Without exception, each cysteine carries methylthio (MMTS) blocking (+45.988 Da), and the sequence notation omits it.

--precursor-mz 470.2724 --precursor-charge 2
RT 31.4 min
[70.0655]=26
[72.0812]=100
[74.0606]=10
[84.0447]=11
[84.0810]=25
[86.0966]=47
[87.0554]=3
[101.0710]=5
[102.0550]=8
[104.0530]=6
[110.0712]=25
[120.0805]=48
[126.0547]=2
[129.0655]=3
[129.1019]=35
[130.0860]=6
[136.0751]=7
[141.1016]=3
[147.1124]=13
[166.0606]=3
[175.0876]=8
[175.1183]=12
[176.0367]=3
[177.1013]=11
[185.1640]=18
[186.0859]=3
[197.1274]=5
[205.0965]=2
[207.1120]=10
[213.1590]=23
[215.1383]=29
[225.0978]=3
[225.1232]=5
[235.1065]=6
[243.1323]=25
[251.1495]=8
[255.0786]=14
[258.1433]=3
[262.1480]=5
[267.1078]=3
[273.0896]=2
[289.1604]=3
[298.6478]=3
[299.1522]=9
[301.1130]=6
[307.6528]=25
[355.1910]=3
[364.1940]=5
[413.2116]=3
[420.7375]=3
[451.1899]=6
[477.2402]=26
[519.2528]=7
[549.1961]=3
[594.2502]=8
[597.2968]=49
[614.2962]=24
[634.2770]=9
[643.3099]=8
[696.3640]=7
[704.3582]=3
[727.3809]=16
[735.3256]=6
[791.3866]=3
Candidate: VLLHSTNR
Confidence in the match: 99%
Chemical formula: C40H70N14O12
Monoisotopic mass: 938.5298 Da
Bond coverage: 6 of 7
Protein: Proteasome activator BLM10 (BLM10, P43583)
Taxon: Saccharomyces cerevisiae
Measured neutral mass: 938.530 Da
Order taken from the database: S5-T6
What each peak is:
72.0812: immonium V
86.0966: immonium L/I
477.2402: y4+
110.0712: immonium H
307.6528: y5++
614.2962: y5+
213.1590: b2+
185.1640: a2+
727.3809: y6+
175.1183: y1+
74.0606: immonium T
251.1495: int. LH
364.1940: y6++
289.1604: y2+
298.6478: y5-H2O++
87.0554: immonium N
420.7375: y7++
225.0978: int. HS
355.1910: y6-H2O++

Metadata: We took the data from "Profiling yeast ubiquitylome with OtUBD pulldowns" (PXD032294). In terms of species, the sample is from Saccharomyces cerevisiae. Experimental condition: material: whole cell lysate, affinity pulldown eluate; medium: YPD; time: mid-exponential phase. Proteins were proteolysed with trypsin. The data come from Q Exactive.